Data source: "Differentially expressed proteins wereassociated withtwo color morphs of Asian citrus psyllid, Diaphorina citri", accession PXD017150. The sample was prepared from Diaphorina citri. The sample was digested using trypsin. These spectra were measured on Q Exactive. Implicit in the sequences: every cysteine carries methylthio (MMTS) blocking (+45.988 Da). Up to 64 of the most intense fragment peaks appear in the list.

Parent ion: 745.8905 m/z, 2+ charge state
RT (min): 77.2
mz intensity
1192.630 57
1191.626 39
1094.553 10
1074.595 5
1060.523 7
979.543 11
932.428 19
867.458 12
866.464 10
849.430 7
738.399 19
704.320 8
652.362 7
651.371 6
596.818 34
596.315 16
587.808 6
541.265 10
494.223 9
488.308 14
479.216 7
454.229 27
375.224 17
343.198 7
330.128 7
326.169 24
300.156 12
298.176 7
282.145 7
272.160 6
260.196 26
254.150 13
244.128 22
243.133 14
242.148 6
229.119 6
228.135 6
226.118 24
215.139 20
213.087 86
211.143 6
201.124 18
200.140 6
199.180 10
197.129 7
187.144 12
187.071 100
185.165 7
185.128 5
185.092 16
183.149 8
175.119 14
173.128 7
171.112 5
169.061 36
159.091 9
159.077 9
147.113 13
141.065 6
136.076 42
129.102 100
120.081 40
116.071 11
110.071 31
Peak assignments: b2 = 187.07, y10 isotope = 1192.63, immonium Y = 136.08, y10 = 1191.63, b2-H2O = 169.06, internal-PDLQ = 454.23, y2 = 260.20, internal-LPD = 326.17, y6 = 738.40, y3 = 375.22, y10^2+ = 596.32, y4 = 488.31, b3 = 300.16, y8 = 979.54, y7 = 866.46, internal-PDLQS = 541.27, a2 = 159.08, b5-H2O = 494.22, internal-PDLQSY = 704.32, b3-H2O = 282.15, internal-SYLD = 479.22, y7-NH3 = 849.43, y5 = 651.37, y10-NH3^2+ = 587.81, a3 = 272.16
Proposed sequence: EGLPDLQSYLDKL
Confidence: confident
Close rivals: n/a
Modifications: none
Chemical formula: C67H107N15O23
Calculated monoisotopic mass: 1489.7664 Da
Mass error: +0.0 ppm
Bond coverage: 9 of 12
Precursor neutral mass: 1489.766 Da
Order not shown by the fragments: E1-G2, P4-D5, K12-L13